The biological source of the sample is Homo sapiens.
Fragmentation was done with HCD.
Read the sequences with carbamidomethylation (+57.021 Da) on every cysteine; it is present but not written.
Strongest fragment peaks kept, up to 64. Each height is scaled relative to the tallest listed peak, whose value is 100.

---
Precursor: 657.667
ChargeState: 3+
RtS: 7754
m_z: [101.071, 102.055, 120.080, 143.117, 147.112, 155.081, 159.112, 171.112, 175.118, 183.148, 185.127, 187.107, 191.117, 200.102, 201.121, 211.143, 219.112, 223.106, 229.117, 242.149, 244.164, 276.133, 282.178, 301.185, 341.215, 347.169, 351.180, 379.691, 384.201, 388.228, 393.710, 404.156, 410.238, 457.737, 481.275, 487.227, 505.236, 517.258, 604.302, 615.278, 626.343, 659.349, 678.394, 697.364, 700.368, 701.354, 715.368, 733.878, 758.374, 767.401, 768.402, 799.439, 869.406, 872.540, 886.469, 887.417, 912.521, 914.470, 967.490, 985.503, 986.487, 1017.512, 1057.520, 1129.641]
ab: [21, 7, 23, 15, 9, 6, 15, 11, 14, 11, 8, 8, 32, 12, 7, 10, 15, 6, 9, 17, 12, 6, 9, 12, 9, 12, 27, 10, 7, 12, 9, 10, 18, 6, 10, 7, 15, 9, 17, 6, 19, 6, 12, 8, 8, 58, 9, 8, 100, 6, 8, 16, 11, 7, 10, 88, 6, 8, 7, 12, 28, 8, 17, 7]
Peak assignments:
y1 +R 175.118
y3 +NV 388.228
y5 +SE 604.302
y6 +P 701.354
y6^2 351.180
y7 +G 758.374
y7^2 379.691
y8 +E 887.417
y9 +V 986.487
y10 +A 1057.520
y14^2 733.878
b2 +AF 219.112
b3 +Q 347.169
b5 +GT 505.236
b7 +PL 715.368
b9 +AQ 914.470
b10 +A 985.503
y8-H2O 869.406
b5-H2O 487.227
b7-H2O 697.364
b8-H2O 768.402
b10-H2O 967.490
a2 191.117
a9 886.469
int AV-CO 143.117
int GP 155.081
int AV 171.112
int PL-CO 183.148
int LA 185.127
int AQ 200.102
int VE-CO 201.121
int PL 211.143
int VE 229.117
int FQ 276.133
int PLA 282.178
int PLAQ 410.238
int PLAQA 481.275
immonium Q 101.071
immonium E 102.055
immonium F 120.080
Sequences that fit: {"AFQGTPLAQAVEGPSENVR": 0.99}
PTMs: none; Molecular formula: C85H135N25O29; Calculated monoisotopic mass: 1969.9858 Da; Bond coverage: 12 of 18; Protein match: Cytochrome b-c1 complex subunit 1, mitochondrial (UQCRC1, P31930); Location: 191-209; Organism: Homo sapiens; Measured neutral mass: 1969.979 Da